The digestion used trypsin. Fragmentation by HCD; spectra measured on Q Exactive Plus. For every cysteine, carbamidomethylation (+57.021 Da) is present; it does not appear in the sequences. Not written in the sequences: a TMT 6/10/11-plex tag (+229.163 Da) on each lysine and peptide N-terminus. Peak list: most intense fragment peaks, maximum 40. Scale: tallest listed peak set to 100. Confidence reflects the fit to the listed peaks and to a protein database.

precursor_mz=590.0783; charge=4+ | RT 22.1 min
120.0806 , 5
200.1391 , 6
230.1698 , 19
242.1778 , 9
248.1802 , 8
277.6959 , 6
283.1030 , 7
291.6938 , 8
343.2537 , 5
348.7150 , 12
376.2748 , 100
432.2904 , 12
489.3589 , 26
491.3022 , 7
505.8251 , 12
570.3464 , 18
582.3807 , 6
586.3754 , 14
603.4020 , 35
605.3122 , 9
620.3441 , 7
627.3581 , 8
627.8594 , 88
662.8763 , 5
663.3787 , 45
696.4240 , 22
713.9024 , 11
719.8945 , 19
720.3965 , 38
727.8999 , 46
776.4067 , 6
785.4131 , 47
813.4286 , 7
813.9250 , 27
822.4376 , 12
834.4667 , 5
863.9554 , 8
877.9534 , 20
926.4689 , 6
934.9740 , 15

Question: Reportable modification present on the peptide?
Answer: No modification to report.

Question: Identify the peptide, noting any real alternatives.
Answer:
* IYKFEDAEDGQNIK - 0.99

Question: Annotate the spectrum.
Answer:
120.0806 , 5 [Imm-F]
200.1391 , 6 [?]
230.1698 , 19 [tag ion]
242.1778 , 9 [?]
248.1802 , 8 [?]
277.6959 , 6 [?]
283.1030 , 7 [?]
291.6938 , 8 [?]
343.2537 , 5 [b1]
348.7150 , 12 [?]
376.2748 , 100 [y1]
432.2904 , 12 [b3++]
489.3589 , 26 [y2]
491.3022 , 7 [?]
505.8251 , 12 [b4++]
570.3464 , 18 [b5++]
582.3807 , 6 [?]
586.3754 , 14 [y3-NH3]
603.4020 , 35 [y3]
605.3122 , 9 [?]
620.3441 , 7 [?]
627.3581 , 8 [?]
627.8594 , 88 [b6++]
662.8763 , 5 [?]
663.3787 , 45 [b7++]
696.4240 , 22 [?]
713.9024 , 11 [?]
719.8945 , 19 [?]
720.3965 , 38 [?]
727.8999 , 46 [b8++]
776.4067 , 6 [b9-H2O++]
785.4131 , 47 [b9++]
813.4286 , 7 [?]
813.9250 , 27 [b10++]
822.4376 , 12 [?]
834.4667 , 5 [?]
863.9554 , 8 [?]
877.9534 , 20 [b11++]
926.4689 , 6 [b12-NH3++]
934.9740 , 15 [b12++]